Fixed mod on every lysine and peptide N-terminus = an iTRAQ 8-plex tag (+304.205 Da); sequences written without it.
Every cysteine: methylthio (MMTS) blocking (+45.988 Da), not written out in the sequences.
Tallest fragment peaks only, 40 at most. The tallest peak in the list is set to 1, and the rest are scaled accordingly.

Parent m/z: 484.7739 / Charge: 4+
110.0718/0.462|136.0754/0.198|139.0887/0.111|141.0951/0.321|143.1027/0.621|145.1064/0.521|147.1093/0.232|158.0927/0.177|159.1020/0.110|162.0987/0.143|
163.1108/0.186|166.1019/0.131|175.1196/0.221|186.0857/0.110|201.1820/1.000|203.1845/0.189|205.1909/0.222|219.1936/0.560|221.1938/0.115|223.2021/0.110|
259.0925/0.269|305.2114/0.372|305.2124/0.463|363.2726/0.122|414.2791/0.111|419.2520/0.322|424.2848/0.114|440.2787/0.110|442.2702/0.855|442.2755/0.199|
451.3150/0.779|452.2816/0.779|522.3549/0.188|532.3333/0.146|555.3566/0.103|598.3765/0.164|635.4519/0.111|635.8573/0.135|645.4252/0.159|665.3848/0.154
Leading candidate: FVDPSQDHALAK (prob. 90%)
Chemical formula: C73[13C]14H138N22[15N]2O25; Error: -0.5 ppm; Share of listed intensity explained: 26%; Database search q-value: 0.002; From protein: Afadin (AFDN, P55196)
Annotated peaks:
110.0718/0.462 "immonium H"|136.0754/0.198 "unknown"|139.0887/0.111 "unknown"|141.0951/0.321 "unknown"|143.1027/0.621 "unknown"|145.1064/0.521 "unknown"|147.1093/0.232 "unknown"|158.0927/0.177 "unknown"|159.1020/0.110 "unknown"|162.0987/0.143 "unknown"|
163.1108/0.186 "unknown"|166.1019/0.131 "unknown"|175.1196/0.221 "unknown"|186.0857/0.110 "unknown"|201.1820/1.000 "unknown"|203.1845/0.189 "unknown"|205.1909/0.222 "unknown"|219.1936/0.560 "unknown"|221.1938/0.115 "unknown"|223.2021/0.110 "unknown"|
259.0925/0.269 "unknown"|305.2114/0.372 "unknown"|305.2124/0.463 "tag ion"|363.2726/0.122 "unknown"|414.2791/0.111 "unknown"|419.2520/0.322 "unknown"|424.2848/0.114 "a1"|440.2787/0.110 "unknown"|442.2702/0.855 "unknown"|442.2755/0.199 "unknown"|
451.3150/0.779 "y1"|452.2816/0.779 "b1"|522.3549/0.188 "y2"|532.3333/0.146 "unknown"|555.3566/0.103 "unknown"|598.3765/0.164 "unknown"|635.4519/0.111 "unknown"|635.8573/0.135 "y9^2"|645.4252/0.159 "unknown"|665.3848/0.154 "unknown"

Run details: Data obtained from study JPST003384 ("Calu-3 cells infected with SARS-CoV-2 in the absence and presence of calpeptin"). The sample is from Homo sapiens. Sample conditions: strain: Calu-3; material: cells. Proteins were subjected to digestion with trypsin. Source instrument: TripleTOF 5600.